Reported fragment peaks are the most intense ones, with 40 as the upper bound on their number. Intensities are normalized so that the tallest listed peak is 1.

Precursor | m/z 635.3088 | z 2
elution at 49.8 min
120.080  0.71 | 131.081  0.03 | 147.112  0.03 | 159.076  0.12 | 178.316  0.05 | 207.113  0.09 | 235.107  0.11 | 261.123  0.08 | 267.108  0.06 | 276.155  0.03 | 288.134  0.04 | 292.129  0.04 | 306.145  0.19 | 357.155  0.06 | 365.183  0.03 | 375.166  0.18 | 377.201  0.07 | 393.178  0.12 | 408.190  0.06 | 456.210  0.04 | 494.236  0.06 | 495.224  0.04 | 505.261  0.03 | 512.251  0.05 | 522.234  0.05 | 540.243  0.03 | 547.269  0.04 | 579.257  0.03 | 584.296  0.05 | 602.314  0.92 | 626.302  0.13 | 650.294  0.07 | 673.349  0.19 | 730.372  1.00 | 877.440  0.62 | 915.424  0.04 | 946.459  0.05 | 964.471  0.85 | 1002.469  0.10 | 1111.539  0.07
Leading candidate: TGFSFGAPGATEK
Posterior probability: 99%
Error: -0.5 ppm | Explained intensity: 91% | Bond coverage: 10 of 12 | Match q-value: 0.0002 | Protein match: Uncharacterized protein (FGENESH: predicted gene_5.73, A0A0K3CDJ5) | Precursor neutral mass: 1268.603 Da | Residues the ladder does not order: T1-G2, G9-A10
Fragment ions: y8 = 730.372, y6 = 602.314, y10 = 964.471, imm. F = 120.080, y9 = 877.440, b3 = 306.145, y7 = 673.349, b4-H2O = 375.166, p-H2O 2+ = 626.302, b4 = 393.178, b2 = 159.076, int. FS = 235.107, int. FS-CO = 207.113, y11 = 1111.539, b7-H2O = 650.294, y3 = 377.201, b5-H2O = 522.234, a5 = 512.251, y10-H2O = 946.459, int. PGATE = 456.210, y11-H2O 2+ = 547.269, b3-H2O = 288.134, int. GFS = 292.129, b6-H2O = 579.257, a2 = 131.081, y1 = 147.112, y5 = 505.261, y2 = 276.155, a4 = 365.183, b5 = 540.243

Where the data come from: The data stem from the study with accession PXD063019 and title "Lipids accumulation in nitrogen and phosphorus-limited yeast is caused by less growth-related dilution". Species in the dataset: Yarrowia lipolytica and Rhodotorula toruloides. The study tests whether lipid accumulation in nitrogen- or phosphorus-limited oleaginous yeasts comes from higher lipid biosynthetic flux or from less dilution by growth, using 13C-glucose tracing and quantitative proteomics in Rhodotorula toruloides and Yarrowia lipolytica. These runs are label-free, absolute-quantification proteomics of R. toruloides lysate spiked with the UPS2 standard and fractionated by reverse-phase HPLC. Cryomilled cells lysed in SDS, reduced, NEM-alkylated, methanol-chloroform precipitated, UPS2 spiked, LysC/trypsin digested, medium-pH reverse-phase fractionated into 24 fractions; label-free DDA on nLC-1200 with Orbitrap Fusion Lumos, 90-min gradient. Experimental condition: strain: IFO0880; material: cells; method: label-free data-dependent acquisition, Orbitrap Fusion Lumos. The protein sample was treated with trypsin for digestion. Tandem mass spectra were obtained by HCD.